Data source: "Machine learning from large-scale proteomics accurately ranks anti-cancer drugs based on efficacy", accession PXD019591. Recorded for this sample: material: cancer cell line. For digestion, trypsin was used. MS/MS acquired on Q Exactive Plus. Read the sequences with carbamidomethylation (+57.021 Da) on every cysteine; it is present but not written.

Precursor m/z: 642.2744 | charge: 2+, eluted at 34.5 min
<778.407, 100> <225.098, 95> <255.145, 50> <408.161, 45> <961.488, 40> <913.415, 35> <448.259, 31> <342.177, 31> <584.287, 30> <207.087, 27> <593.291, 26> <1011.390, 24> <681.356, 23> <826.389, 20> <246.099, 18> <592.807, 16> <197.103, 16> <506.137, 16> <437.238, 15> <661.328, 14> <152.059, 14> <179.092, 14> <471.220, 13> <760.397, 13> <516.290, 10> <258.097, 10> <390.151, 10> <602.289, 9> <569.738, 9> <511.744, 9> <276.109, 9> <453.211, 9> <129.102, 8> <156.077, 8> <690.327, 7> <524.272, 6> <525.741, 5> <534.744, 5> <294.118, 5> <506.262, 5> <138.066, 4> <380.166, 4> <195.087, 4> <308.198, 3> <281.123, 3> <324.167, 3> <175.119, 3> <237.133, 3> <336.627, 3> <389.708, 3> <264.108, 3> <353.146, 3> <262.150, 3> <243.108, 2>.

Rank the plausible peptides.
1) HSS(+79.97)NPPLESHV | highly likely, 90%
2) HS(+79.97)SNPPLESHV | less likely, 5%
Localization is not certain.

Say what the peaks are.
197.103  a2
207.087  b2-H2O
225.098  b2
237.133  y2-H2O
255.145  y2
294.118  b3-H3PO4
308.198  internal PPL
324.167  y3-H2O
342.177  y3
389.708  y7++
408.161  b4-H3PO4
437.238  internal PPLE
453.211  y4-H2O
471.220  y4
506.137  b4
524.272  internal PPLES
534.744  b10-H3PO4++
593.291  prec-H3PO4++
661.328  internal PPLESH
681.356  y6
760.397  y7-H2O
778.407  y7
1011.390  b9-H2O

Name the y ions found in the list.
y2, y3, y4, y6 and y7.

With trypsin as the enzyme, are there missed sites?
No.

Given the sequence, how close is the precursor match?
The error is -0.1 ppm, given a calculated m/z of 642.2744.

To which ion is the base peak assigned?
For m/z 778.407, the assignment is y7: the last 7 residues (PPLESHV), charge 1+.